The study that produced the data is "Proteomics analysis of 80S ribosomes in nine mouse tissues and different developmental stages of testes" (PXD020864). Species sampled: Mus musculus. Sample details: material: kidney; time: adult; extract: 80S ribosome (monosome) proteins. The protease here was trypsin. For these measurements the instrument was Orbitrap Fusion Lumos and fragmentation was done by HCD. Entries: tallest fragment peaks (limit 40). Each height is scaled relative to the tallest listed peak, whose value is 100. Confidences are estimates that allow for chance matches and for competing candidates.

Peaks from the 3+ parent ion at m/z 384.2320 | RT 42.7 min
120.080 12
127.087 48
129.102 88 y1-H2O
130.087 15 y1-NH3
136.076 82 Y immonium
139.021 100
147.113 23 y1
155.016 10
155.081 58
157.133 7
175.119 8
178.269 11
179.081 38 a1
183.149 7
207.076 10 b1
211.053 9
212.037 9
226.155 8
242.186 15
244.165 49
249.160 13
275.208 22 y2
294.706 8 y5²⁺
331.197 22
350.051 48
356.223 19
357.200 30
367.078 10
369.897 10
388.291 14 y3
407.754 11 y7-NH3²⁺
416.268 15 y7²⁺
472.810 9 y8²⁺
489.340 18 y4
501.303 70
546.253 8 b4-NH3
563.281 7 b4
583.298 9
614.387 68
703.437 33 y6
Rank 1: [Carbamyl]-YLKDVTLKK (confidence 0.85)
Formula: C53H91N13O15
Calculated mass: 1149.6758 Da
Observed mass: 1149.674 Da